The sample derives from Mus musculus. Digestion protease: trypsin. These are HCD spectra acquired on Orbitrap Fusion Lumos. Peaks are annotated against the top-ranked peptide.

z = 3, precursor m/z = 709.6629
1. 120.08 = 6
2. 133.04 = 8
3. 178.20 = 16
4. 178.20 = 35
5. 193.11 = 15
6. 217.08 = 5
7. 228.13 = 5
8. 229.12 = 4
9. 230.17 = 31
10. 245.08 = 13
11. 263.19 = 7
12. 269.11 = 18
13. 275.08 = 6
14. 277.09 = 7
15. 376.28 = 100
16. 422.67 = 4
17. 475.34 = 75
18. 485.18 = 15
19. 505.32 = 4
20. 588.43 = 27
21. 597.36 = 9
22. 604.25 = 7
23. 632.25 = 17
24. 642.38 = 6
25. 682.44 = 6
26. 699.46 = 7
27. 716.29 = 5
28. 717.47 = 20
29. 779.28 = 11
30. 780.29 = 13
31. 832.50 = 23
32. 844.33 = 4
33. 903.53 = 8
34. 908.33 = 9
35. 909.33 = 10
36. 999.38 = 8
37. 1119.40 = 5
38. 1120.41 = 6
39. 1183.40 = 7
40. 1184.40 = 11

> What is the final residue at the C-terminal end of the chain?
Lysine, K.

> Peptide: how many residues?
The peptide has 15 residues.

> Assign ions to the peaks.
376.28 is y1 | 475.34 is y2 | 588.43 is y3 | 717.47 is y4 | 832.50 is y5 | 269.11 is b2 | 485.18 is b4 | 632.25 is b5 | 779.28 is b6 | 908.33 is b7 | 699.46 is y4-H2O | 844.33 is b7-CH4SO | 604.25 is a5 | 217.08 is int SE | 228.13 is int NL | 229.12 is int LD | 245.08 is int DE | 275.08 is int C[Carbamidomethyl]N | 277.09 is int M[Oxidation]E | 120.08 is immonium F | 133.04 is immonium C(cam) | 230.17 is tag ion | 909.33 is b7 M+1

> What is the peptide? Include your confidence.
HMSEFM[Oxidation]EC[Carbamidomethyl]NLDELVK[TMT6plex]
Posterior probability: 99%

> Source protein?
Proteasome subunit alpha type-1 (Psma1, Q9R1P4), residues 175 to 189.

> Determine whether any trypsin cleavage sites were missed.
There are none.